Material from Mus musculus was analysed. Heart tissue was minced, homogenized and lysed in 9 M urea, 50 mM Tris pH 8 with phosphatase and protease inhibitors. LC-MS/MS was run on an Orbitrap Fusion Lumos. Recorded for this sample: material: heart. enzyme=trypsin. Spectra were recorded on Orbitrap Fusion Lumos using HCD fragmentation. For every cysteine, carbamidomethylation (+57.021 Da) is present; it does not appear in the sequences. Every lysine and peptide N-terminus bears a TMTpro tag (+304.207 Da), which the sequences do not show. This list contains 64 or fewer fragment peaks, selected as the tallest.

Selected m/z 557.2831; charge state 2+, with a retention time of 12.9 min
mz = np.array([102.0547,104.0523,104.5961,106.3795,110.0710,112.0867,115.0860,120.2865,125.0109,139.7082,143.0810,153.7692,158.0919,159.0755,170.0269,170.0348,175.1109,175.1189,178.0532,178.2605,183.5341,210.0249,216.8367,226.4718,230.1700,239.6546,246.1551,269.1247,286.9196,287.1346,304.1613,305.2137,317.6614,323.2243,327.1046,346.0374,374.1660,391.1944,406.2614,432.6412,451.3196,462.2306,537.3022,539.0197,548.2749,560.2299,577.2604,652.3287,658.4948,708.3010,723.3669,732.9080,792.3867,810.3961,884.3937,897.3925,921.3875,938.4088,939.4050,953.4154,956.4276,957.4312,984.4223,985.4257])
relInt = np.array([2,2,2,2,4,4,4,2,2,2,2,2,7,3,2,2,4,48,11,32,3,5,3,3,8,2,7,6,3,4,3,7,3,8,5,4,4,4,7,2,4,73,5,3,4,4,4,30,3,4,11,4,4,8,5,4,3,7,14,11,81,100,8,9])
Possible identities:
* TMDASER	0.99
Mods: only the fixed ones
Calculated mass: 1112.5457 Da
Error: +5.4 ppm
Share of listed intensity explained: 38%
Cleavages seen: 6 of 6
Residues whose order the peaks leave open: none
Peak labels:
102.0547	immonium E
104.0523	immonium M
112.0867	immonium R-NH3
158.0919	y1-NH3
175.1189	y1
287.1346	y2-NH3
304.1613	y2
305.2137	intact tag
374.1660	y3-NH3
391.1944	y3
406.2614	b1
462.2306	y4
537.3022	b2
548.2749	p-H2O^2
560.2299	y5-NH3
577.2604	y5
652.3287	b3
708.3010	y6
723.3669	b4
792.3867	b5-H2O
810.3961	b5